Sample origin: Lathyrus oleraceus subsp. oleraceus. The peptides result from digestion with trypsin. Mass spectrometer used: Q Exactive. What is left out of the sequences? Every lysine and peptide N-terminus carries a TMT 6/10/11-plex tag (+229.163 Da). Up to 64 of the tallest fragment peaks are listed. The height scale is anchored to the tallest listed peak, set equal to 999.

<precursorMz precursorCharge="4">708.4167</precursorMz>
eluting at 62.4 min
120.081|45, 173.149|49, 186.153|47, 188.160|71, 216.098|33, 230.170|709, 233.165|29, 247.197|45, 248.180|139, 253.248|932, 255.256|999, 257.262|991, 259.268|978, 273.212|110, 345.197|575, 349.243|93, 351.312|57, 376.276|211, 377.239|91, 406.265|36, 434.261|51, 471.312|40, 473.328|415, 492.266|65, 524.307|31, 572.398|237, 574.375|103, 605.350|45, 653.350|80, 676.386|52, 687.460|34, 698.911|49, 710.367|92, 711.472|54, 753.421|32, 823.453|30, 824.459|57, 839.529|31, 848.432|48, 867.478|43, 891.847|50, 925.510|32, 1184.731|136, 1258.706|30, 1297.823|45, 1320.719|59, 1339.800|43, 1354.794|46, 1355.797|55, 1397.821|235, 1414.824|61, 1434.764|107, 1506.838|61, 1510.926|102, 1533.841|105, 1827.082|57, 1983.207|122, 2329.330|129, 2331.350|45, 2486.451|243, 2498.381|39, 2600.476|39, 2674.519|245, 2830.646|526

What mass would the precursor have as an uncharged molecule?
(m/z − 1.00728) × 4 = 2829.638 Da.

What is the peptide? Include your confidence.
1. N(deam)FLAGDKDNVISQIQRPVK (near certain)

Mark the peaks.
* 230.17 = intact tag
* 345.20 = b1+
* 2830.65 = p+
* 2486.45 = y18+
* 572.40 = y3+
* 376.28 = y1+
* 1184.73 = y8+
* 1983.21 = y13+
* 1434.76 = b9+
* 1533.84 = b10+
* 1510.93 = y11+
* 492.27 = b2+
* 1320.72 = b8+
* 711.47 = y4-NH3+
* 676.39 = b4+
* 848.43 = b6+
* 1297.82 = y9+
* 605.35 = b3+
* 120.08 = F immonium
* 867.48 = b12++
* 839.53 = y5-NH3+

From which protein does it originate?
Cupin type-1 domain-containing protein (KIW84_056125, A0A9D5AGJ1, Pisum sativum), residues 396 to 414.

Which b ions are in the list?
b1, b2, b3, b4, b6, b8, b9, b10 and b12.

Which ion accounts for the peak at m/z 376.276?
The annotation at m/z 376.276 is y1+, which stands for the last residue (K), charge 1+.